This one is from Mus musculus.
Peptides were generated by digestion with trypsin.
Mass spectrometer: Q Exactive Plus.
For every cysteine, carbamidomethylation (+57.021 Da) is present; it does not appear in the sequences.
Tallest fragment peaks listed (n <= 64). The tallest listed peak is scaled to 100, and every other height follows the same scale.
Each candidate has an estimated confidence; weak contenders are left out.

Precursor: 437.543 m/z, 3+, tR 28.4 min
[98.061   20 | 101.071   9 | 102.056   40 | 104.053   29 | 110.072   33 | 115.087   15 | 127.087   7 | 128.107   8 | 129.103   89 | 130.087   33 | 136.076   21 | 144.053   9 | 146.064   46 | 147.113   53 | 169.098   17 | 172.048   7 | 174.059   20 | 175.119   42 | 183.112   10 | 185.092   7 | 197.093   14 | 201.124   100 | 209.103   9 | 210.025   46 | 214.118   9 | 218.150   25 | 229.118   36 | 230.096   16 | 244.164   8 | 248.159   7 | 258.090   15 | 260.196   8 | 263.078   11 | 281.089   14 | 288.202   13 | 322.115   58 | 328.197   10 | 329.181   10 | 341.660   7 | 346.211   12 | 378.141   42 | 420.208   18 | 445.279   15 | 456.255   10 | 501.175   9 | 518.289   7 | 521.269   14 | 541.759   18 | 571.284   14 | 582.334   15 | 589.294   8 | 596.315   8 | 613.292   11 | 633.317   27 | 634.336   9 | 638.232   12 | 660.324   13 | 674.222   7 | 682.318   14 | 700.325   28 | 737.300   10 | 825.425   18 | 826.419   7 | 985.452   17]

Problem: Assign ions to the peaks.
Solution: 147.11 y1, 218.15 y2, 346.21 y3, 445.28 y4, 582.33 y5, 825.43 y7, 985.45 y8, 541.76 y9^2, 229.12 b2, 129.10 y1-H2O, 130.09 y1-NH3, 328.20 y3-H2O, 329.18 y3-NH3, 201.12 a2, 501.18 internal EPCN, 638.23 internal PCNEH, 737.30 internal PCNEHV, 101.07 Q immonium, 102.06 E immonium, 110.07 H immonium

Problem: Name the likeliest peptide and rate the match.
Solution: VEPCNEHVQAK
ID confidence: 0.99

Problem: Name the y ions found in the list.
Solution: y1, y2, y3, y4, y5, y7, y8 and y9.

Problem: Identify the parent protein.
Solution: Hydroxyacylglutathione hydrolase-like protein (Haghl, Q9DB32), residues 186 to 196.